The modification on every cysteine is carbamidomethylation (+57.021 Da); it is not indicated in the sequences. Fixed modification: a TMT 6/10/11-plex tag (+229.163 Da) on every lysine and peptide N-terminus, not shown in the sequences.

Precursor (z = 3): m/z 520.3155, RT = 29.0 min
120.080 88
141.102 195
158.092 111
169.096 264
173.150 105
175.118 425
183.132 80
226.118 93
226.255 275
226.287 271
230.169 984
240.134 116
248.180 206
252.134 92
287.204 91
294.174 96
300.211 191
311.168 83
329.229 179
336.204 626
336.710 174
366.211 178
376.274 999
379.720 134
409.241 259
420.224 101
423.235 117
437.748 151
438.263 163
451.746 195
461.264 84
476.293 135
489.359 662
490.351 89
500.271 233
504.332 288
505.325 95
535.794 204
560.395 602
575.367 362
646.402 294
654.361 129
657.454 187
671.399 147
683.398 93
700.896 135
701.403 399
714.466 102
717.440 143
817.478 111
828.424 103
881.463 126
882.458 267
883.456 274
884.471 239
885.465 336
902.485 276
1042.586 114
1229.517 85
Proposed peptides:
1. RLGDSSGPALK (confident, 99%)
Formula: C62[13C]8H121N17[15N]2O20; Precursor error: +0.2 ppm; Intensity explained: 51%; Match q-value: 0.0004; Source protein: Septin-9 (SEPTIN9, Q9UHD8); Observed mass: 1557.925 Da; Order not shown by the fragments: R1-D4
Assigned peaks:
120.080 88 none
141.102 195 int(PA-CO)
158.092 111 none
169.096 264 int(PA)
173.150 105 none
175.118 425 none
183.132 80 none
226.118 93 int(GPA)
226.255 275 none
226.287 271 none
230.169 984 cleaved tag
240.134 116 none
248.180 206 none
252.134 92 none
287.204 91 none
294.174 96 none
300.211 191 none
311.168 83 none
329.229 179 y_4++
336.204 626 b_4++
336.710 174 none
366.211 178 none
376.274 999 y_1
379.720 134 b_5++
409.241 259 none
420.224 101 none
423.235 117 b_6++
437.748 151 none
438.263 163 none
451.746 195 b_7++
461.264 84 none
476.293 135 none
489.359 662 y_2
490.351 89 none
500.271 233 b_8++
504.332 288 none
505.325 95 none
535.794 204 b_9++
560.395 602 y_3
575.367 362 none
646.402 294 none
654.361 129 none
657.454 187 y_4
671.399 147 b_4
683.398 93 none
700.896 135 none
701.403 399 none
714.466 102 y_5
717.440 143 none
817.478 111 none
828.424 103 none
881.463 126 none
882.458 267 none
883.456 274 none
884.471 239 b_7-H2O
885.465 336 b_7-NH3
902.485 276 b_7
1042.586 114 none
1229.517 85 none

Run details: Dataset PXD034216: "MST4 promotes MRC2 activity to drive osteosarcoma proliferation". Organism: Homo sapiens. The study examines how the kinase MST4 drives osteosarcoma cell proliferation. SaOS-2 osteosarcoma cells overexpressing MST4 were compared with empty-vector control cells (three dish replicates each) by TMT-labelled quantitative proteomics, with follow-up PRM validation and siRNA knockdown of candidate proteins. The sample: strain: SaOS-2; material: osteosarcoma cells; tmt mix: MST4 overexpression and empty vector control, three replicates each. The peptides result from digestion with trypsin. Setup: Orbitrap Fusion, HCD.